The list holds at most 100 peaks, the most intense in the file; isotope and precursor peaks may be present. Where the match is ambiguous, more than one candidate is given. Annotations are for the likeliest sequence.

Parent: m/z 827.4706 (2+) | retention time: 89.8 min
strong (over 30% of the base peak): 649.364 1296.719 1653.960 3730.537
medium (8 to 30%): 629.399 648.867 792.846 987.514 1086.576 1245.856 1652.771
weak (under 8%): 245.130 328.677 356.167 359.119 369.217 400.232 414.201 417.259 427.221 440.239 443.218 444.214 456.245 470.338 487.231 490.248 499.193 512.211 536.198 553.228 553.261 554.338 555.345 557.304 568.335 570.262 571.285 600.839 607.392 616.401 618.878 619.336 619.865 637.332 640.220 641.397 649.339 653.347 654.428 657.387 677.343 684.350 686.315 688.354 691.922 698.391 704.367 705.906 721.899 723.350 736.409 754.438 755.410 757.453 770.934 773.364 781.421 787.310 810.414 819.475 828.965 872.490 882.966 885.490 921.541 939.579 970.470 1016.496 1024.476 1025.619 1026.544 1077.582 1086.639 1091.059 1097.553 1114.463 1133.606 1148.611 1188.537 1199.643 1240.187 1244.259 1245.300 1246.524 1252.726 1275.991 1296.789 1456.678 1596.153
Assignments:
mz,ion
629.399,y5
757.453,y6 +Q
872.490,y7 +D
987.514,y8 +D
1086.576,y9 +V
1199.643,y10 +L
1296.719,y11 +P
648.867,y11²⁺
770.934,y13²⁺ +MI
245.130,b2 +LM
970.470,y8-NH3
359.119,internal DDQ
443.218,internal LVDD
Plausible peptides:
1. LMIPLVDDQIILDR | 0.99
PTMs: none
Formula: C74H128N18O22S
Theoretical neutral mass: 1652.9171 Da
Error: +5.8 ppm
Explained intensity: 30%
Bond coverage: 9 of 13
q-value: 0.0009
Stretches of unproven order: I10-R14

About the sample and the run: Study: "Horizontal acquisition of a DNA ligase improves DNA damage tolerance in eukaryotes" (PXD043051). In terms of species, the sample is from Adineta vaga. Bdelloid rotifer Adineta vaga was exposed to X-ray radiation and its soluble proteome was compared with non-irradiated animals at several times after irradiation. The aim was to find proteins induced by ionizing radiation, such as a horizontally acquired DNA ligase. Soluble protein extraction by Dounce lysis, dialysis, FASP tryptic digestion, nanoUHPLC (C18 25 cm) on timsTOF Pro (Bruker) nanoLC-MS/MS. Experimental condition: material: whole animal soluble protein extract. Digest: trypsin. The instrument was timsTOF Pro.